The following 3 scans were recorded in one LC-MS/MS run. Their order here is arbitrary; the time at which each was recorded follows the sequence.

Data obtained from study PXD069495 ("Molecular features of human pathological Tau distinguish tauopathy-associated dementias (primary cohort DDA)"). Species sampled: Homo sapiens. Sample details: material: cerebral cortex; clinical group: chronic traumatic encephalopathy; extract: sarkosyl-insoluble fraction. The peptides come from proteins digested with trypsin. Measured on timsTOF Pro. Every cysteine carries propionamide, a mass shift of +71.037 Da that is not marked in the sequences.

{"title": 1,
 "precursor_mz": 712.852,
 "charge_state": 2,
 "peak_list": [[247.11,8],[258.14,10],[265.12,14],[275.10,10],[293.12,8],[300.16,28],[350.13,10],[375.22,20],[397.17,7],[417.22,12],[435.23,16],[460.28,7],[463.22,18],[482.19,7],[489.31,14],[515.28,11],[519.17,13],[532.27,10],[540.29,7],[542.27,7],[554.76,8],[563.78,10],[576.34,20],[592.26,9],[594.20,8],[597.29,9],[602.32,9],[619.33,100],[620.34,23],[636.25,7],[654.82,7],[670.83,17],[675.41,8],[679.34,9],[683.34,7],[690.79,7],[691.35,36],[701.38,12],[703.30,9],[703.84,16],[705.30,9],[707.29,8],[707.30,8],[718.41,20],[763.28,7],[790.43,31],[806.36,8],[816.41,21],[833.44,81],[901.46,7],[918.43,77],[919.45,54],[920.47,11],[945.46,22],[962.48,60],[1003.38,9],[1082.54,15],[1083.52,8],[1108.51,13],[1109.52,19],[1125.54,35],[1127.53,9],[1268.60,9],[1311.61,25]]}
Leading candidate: LGEYEDVSR[+0.9840]VEK
Assignment confidence: 90%
Close rivals: none
Fragment ions:
y_2-H2O 258.14
b_3 300.16
int GEY 350.13
y_3 375.22
y_7(2+) 417.22
a_4 435.23
b_4 463.22
y_4-NH3 515.28
y_9-NH3(2+) 554.76
b_5 592.26
y_5-NH3 602.32
y_6-NH3 701.38
precursor-H2O(2+) 703.84
b_6 707.29
y_6 718.41
b_7 806.36
y_7-NH3 816.41
y_7 833.44
y_8-NH3 945.46
y_8 962.48
y_9-NH3 1108.51
y_9 1125.54
y_11 1311.61
tR = 38.9 min

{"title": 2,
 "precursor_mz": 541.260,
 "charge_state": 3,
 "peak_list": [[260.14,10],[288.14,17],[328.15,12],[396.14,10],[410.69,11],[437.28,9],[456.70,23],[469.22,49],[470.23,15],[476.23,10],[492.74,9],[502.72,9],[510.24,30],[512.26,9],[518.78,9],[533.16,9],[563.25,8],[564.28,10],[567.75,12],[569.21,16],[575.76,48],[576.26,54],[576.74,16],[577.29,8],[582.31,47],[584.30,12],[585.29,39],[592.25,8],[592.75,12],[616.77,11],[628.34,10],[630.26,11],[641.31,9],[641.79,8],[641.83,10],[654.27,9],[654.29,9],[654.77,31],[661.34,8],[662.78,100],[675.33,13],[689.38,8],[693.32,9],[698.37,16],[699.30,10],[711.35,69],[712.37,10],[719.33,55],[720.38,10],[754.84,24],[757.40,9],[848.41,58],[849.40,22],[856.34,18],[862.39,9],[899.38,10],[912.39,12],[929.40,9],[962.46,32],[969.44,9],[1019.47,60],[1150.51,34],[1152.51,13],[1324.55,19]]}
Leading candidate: LALCMGNHELYMR
Assignment confidence: 99%
Close rivals: none
Fragment ions:
int LC 288.14
y_3 469.22
y_8(2+) 510.24
y_9(2+) 575.76
y_9(2+) iso1 576.26
y_4 582.31
b_5-H2O 585.29
y_10-NH3(2+) 654.27
y_10(2+) 662.78
y_5 711.35
y_11(2+) 719.33
y_12(2+) 754.84
y_6 848.41
y_7 962.46
y_8 1019.47
y_9 1150.51
y_10 1324.55
tR = 57.3 min

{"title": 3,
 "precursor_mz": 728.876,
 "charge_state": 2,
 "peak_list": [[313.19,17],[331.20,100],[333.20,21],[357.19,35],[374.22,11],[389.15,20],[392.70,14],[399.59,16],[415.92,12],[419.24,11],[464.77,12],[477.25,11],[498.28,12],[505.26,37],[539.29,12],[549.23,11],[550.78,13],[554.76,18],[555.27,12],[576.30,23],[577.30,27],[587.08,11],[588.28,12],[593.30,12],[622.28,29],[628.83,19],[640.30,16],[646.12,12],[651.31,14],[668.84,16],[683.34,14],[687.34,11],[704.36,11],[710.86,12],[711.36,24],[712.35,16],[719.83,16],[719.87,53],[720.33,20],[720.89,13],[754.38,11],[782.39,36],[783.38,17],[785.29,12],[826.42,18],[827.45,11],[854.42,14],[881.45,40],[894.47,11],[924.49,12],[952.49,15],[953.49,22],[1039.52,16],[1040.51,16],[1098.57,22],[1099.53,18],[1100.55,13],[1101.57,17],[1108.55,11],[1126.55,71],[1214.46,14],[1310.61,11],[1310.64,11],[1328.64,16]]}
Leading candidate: AERPGEAAVASSPSK
Assignment confidence: 99%
Close rivals: none
Fragment ions:
y_3-H2O 313.19
y_3 331.20
b_3 357.19
y_5 505.26
y_12(2+) 550.78
b_12-H2O(2+) 554.76
b_12-NH3(2+) 555.27
y_6 576.30
y_13(2+) 628.83
b_6 640.30
precursor-H2O(2+) 719.87
a_8 754.38
b_8 782.39
b_9 881.45
a_10 924.49
b_10 952.49
b_11 1039.52
y_12 1100.55
b_12-H2O 1108.55
b_12 1126.55
b_14 1310.64
tR = 12.9 min